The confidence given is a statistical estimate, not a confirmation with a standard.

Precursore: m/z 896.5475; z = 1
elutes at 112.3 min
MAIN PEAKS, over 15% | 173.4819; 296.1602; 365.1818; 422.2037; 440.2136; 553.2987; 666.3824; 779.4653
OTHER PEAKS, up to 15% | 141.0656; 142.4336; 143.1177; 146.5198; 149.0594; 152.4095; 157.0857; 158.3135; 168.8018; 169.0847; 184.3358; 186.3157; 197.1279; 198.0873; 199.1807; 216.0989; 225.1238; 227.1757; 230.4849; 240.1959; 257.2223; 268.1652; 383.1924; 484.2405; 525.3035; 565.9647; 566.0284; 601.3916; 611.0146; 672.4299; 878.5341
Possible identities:
  [-17.0265]-QLASGLLLV - 0.99
Modifications: cyclisation to pyroglutamate on the N-terminus; Calculated monoisotopic mass: 895.5379 Da; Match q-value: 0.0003; From protein: Large ribosomal subunit protein eL6 (RPL6, Q02878); Organism: Homo sapiens; Precursor neutral mass: 895.540 Da; Residues the ladder does not order: Q1-L2
Fragment matches:
- 197.1279: a2
- 198.0873: int. ASG-H2O
- 199.1807: int. LL-CO
- 216.0989: int. ASG
- 225.1238: b2
- 227.1757: int. LL
- 268.1652: a3
- 296.1602: b3
- 365.1818: b4-H2O
- 383.1924: b4
- 422.2037: b5-H2O
- 440.2136: b5
- 525.3035: a6
- 553.2987: b6
- 601.3916: y6
- 666.3824: b7
- 672.4299: y7
- 779.4653: b8
- 878.5341: parent-H2O

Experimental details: In terms of species, the sample is from Homo sapiens. The sample: run type: fraction series; strain: SK-N-MC expressing HLA-A*02:01; material: cells; health: Ewing sarcoma; treatment: untreated; extract: HLA class I peptides (bb7.2 immunoprecipitation); fraction: 3. Protease digestion: not performed. Mass spectrometer used: Orbitrap Fusion.